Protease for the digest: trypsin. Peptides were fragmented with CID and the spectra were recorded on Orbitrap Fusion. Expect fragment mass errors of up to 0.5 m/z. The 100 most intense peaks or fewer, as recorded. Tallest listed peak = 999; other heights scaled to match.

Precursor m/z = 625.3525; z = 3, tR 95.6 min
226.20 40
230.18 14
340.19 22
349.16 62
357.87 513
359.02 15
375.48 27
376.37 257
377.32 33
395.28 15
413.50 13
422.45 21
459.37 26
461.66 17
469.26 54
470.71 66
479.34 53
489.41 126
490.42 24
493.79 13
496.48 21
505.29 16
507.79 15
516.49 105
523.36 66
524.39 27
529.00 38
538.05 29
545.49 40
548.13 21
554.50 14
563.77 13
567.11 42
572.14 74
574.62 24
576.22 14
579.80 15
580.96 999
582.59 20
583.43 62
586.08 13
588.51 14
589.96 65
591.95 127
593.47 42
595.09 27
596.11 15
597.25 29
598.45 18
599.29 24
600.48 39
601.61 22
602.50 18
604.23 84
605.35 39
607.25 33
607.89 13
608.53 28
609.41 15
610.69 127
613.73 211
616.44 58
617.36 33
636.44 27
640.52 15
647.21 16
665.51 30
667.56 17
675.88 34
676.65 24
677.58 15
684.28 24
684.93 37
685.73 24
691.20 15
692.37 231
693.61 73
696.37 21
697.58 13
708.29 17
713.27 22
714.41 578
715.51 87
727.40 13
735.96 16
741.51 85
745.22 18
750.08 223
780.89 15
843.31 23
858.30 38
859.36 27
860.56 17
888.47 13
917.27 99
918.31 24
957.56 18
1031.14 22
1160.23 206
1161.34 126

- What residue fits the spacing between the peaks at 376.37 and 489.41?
  Peak-to-peak difference 113.04; matches leucine or isoleucine (L/I), residue mass 113.08.

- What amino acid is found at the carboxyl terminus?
  Lysine (K)

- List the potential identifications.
  [TMT6plex]-SLDFPQNEPQIK[TMT6plex] 99%

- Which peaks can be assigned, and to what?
  357.87 y4++
376.37 y1
377.32 y1 iso1
479.34 y6++
489.41 y2
490.42 y2 iso1
516.49 b7++
580.96 b8++
591.95 y8++
665.51 y9++
692.37 b4
714.41 y4
715.51 y4 iso1
750.08 b11++
917.27 b6
918.31 b6 iso1

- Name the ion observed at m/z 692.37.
  Assignment for m/z 692.37: b4, i.e. the first 4 residues (SLDF), charge 1+.

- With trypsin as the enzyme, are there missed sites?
  No missed cleavages.

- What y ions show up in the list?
  y1, y2, y4, y6, y8 and y9.

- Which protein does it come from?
  Serum response factor-binding protein 1 (SRFBP1, Q8NEF9), residues 367 to 378.